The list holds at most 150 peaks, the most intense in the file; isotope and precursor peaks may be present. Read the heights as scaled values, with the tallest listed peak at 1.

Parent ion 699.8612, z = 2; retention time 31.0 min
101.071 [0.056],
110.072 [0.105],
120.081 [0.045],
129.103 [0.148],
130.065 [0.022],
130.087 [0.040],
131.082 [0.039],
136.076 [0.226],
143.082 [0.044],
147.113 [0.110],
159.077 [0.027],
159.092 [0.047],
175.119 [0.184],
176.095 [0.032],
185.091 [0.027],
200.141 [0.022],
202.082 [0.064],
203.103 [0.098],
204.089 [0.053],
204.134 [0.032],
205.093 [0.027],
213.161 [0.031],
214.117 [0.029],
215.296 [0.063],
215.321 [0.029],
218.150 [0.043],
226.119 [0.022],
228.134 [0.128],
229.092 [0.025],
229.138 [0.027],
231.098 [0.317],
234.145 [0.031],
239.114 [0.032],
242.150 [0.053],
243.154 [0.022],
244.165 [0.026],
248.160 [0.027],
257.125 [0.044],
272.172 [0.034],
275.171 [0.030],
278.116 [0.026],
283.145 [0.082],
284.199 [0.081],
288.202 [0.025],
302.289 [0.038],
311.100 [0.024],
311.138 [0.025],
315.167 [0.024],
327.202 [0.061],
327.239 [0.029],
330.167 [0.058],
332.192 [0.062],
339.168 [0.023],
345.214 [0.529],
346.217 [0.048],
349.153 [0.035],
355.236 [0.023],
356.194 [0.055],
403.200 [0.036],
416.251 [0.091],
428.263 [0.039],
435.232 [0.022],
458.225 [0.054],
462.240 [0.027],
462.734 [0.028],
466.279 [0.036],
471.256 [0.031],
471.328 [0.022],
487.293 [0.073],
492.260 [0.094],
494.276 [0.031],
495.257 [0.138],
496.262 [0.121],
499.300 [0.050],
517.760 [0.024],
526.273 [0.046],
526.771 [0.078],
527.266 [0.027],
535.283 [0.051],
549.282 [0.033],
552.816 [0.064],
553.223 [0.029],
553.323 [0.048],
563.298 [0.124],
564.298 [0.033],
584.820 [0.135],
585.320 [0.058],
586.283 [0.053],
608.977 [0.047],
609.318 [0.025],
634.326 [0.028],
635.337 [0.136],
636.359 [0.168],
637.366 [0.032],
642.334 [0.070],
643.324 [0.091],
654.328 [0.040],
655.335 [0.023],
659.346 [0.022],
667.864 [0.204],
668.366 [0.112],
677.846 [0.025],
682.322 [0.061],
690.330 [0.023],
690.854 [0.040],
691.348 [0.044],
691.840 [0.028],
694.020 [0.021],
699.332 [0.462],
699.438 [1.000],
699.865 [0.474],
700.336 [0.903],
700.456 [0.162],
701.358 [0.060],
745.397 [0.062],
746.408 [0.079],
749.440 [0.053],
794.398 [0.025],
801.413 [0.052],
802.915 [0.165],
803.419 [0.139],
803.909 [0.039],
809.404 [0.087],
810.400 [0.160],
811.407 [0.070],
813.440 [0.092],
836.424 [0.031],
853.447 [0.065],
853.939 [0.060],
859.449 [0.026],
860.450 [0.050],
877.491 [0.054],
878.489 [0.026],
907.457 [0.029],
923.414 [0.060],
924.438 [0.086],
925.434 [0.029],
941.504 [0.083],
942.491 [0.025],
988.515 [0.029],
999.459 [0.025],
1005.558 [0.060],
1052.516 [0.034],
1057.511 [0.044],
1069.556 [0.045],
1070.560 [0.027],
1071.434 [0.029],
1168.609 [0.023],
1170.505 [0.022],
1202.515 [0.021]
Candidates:
* TEVQQLHAGM[Oxidation]IR: almost certain
Modifications: oxidation on M10
Formula: C58H99N19O19S
Bond coverage: 8 of 11
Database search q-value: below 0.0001
Residues whose order the peaks leave open: T1-E2, L6-H7, G9-M10
Fragment assignments: 699.865 -> parent^2, 231.098 -> b2, 667.864 -> parent-64^2, 175.119 -> y1, 636.359 -> y6-64, 584.820 -> y10^2, 563.298 -> y5, 668.366 -> parent-64^2 M+1, 110.072 -> immonium H, 203.103 -> a2, 492.260 -> y4, 813.440 -> y7, 941.504 -> y8, 526.771 -> y9-17^2, 552.816 -> y10-64^2, 1005.558 -> y9-64, 585.320 -> y10^2 M+1, 330.167 -> b3, 101.071 -> immonium Q, 356.194 -> int. VQQ, 458.225 -> b4, 586.283 -> b5, 749.440 -> y7-64, 535.283 -> y9^2, 499.300 -> y5-64, 553.323 -> y10-64^2 M+1, 1069.556 -> y9, 691.348 -> parent-17^2, 690.854 -> parent-18^2, 428.263 -> y4-64, 564.298 -> y5 M+1, 637.366 -> y6-64 M+1, 471.256 -> y8^2, 836.424 -> b7, 907.457 -> b8, 1070.560 -> y9 M+1, 288.202 -> y2

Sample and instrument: Organism: Ectocarpus siliculosus. Sample conditions: strain: Ec32; material: histones from isolated nuclei; extract: acid-extracted histones, SDS-PAGE gel band, protease digest. Protein cleavage by trypsin. Which instrument and fragmentation? Q Exactive HF-X and HCD.